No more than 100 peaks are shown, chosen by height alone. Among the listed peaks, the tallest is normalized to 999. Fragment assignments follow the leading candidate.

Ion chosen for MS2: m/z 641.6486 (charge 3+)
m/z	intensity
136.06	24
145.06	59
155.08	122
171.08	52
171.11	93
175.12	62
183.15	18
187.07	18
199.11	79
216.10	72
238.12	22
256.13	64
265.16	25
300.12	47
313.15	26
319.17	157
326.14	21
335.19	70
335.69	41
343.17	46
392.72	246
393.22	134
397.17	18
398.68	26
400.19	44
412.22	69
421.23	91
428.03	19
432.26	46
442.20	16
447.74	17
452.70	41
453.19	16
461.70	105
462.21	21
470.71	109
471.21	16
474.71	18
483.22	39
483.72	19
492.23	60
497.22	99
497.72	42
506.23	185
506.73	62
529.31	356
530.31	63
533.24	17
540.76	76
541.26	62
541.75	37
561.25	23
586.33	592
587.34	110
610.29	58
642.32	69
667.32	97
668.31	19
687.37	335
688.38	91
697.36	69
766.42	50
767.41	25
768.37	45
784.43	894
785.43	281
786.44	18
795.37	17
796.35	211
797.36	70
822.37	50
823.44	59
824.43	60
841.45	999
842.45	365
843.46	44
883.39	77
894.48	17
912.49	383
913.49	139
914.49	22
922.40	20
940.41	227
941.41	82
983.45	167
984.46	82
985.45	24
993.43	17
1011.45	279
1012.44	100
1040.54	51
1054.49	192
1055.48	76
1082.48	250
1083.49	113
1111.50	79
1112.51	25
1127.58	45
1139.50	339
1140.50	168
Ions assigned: 841.45 (b8), 912.49 (b9), 842.45 (b8 isotope), 1011.45 (y7), 1082.48 (y8), 506.23 (y7++), 913.49 (b9 isotope), 155.08 (b2-CH4SO), 1083.49 (y8 isotope), 1012.44 (y7 isotope), 497.22 (y7-H2O++), 667.32 (b7-H2O), 421.23 (b8++), 412.22 (b8-H2O++), 175.12 (y1), 506.73 (y7++ isotope), 824.43 (b8-H2O isotope), 823.44 (b8-H2O), 843.46 (b8 2nd isotope), 497.72 (y7-H2O++ isotope), 541.75 (y8++), 914.49 (b9 2nd isotope), 668.31 (b7-H2O isotope), 533.24 (y8-NH3++)
Assignment: M(+15.99)AAAVPQRAWT(+79.97)VEQLR
Posterior probability: 0.30
Neutral mass: 1921.924 Da

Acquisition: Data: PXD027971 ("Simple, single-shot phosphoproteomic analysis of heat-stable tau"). Species in the dataset: Macaca mulatta and Rattus norvegicus. The sample: material: dorsolateral prefrontal cortex; time: 15.5 years of age; age group: young; extract: heat-stable fraction, total lysate (unenriched). Enzyme used for proteolysis: trypsin. MS used: Q Exactive.